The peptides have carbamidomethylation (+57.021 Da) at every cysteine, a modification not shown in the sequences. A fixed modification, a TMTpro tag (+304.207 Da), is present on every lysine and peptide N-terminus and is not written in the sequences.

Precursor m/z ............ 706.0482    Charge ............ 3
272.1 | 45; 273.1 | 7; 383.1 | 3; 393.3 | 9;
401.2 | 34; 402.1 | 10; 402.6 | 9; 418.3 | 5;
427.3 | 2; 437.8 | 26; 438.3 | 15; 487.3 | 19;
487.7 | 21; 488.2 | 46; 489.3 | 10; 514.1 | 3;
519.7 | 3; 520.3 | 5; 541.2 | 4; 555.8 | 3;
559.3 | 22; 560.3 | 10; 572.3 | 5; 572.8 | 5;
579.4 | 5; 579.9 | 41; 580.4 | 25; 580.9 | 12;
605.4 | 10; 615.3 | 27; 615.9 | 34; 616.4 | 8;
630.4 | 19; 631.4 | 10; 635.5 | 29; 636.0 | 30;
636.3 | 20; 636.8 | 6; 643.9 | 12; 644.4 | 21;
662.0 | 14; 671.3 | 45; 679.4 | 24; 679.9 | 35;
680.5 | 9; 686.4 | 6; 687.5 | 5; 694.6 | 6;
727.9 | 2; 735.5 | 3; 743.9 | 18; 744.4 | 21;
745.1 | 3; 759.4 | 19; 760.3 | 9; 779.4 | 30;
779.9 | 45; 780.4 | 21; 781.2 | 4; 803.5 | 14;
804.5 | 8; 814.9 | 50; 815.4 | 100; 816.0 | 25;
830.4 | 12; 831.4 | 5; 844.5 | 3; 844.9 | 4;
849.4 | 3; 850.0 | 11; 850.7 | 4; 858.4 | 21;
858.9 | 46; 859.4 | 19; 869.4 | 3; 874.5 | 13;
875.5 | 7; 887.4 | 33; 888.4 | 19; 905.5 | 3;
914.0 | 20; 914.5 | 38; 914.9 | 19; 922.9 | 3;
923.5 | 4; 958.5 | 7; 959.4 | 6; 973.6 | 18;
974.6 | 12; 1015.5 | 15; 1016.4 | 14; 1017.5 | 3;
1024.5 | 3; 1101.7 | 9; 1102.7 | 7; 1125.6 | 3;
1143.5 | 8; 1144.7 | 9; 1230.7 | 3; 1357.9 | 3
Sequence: IGGATVAVQGAGAEAASEPR, probability 99%
PTMs: only the fixed ones | Formula: C83[13C]7H151N25[15N]2O31 | Calculated mass: 2115.1245 Da | Mass error: -0.8 ppm | Share of listed intensity explained: 51% | Bonds covered: 14 of 19 | Protein: Acylhydrolase (KY5_6656c, A0A291QJN2) | Location: 269-288 | Precursor neutral mass: 2115.123 Da
Marked peaks: 815.4 b16++, 858.9 b17++, 488.2 y4+, 779.9 b15++, 272.1 y2+, 579.9 b10++, 401.2 y3+, 887.4 y9+, 615.3 b11++, 679.4 b13++, 559.3 y5+, 644.4 b12++, 914.0 b18-H2O++, 630.4 y6+, 888.4 y9+ isotope, 759.4 y7+, 743.9 b14++, 973.6 b8+, 1015.5 y11+, 803.5 b6+, 874.5 b7+, 974.6 b8+ isotope, 830.4 y8+, 631.4 y6+ isotope, 402.1 y3+ isotope, 489.3 y4+ isotope, 560.3 y5+ isotope, 760.3 y7+ isotope, 1101.7 b9+, 804.5 b6+ isotope, 1143.5 y12+, 1102.7 b9+ isotope, 875.5 b7+ isotope, 958.5 y10+, 686.4 b5-H2O+, 831.4 y8+ isotope, 572.3 y12++, 418.3 b1+, 541.2 y5-H2O+, 922.9 b18++, 869.4 y9-H2O+, 383.1 y3-H2O+, 1357.9 b13+

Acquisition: Species: Streptomyces formicae. Sample details: material: whole-cell biomass; medium: SFM agar; time: 5 days growth. Digest: trypsin. Run on Orbitrap Eclipse, fragmented with CID. Low-resolution MS/MS; allow 0.5 m/z on fragment masses.